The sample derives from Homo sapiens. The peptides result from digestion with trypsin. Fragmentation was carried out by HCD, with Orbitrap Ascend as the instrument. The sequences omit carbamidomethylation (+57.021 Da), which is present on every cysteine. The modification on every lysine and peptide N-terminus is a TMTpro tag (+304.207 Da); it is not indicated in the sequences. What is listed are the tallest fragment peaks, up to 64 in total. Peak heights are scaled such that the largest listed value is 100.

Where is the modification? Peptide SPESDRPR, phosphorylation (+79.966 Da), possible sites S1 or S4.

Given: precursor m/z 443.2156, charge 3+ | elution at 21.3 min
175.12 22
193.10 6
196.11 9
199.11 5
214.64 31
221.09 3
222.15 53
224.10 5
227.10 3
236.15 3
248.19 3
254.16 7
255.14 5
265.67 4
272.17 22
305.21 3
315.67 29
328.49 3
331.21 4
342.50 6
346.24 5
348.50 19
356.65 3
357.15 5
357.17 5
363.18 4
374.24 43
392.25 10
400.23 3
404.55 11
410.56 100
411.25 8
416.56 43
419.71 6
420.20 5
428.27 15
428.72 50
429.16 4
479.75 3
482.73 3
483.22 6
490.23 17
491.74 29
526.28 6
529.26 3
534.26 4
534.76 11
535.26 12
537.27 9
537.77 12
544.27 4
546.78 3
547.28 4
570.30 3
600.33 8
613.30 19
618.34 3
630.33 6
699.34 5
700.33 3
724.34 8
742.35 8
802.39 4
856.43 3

The modification is assigned to S1: S[Phospho]PESDRPR. y5²⁺ at 315.67, y7²⁺ at 428.72 and y5 at 630.33: consistent with S1, not with S4.

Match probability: 0.99
Identified fragments:
precursor-H3PO4³⁺: 410.56
y7²⁺: 428.72
y3²⁺: 214.64
y5²⁺: 315.67
y2: 272.17
y1: 175.12
y5-NH3: 613.30
y3: 428.27
y6-NH3: 742.35
b3-H3PO4: 600.33
y3-NH3: 411.25
y2-H2O: 254.16
y5: 630.33
y4-NH3: 526.28
y7-H2O²⁺: 419.71
int(PE-CO): 199.11
y2-NH3: 255.14
y7-NH3²⁺: 420.20
int(PESD): 429.16
b5-H3PO4: 802.39
int(PE): 227.10
y7: 856.43
b6-H3PO4²⁺: 479.75
tag ion: 305.21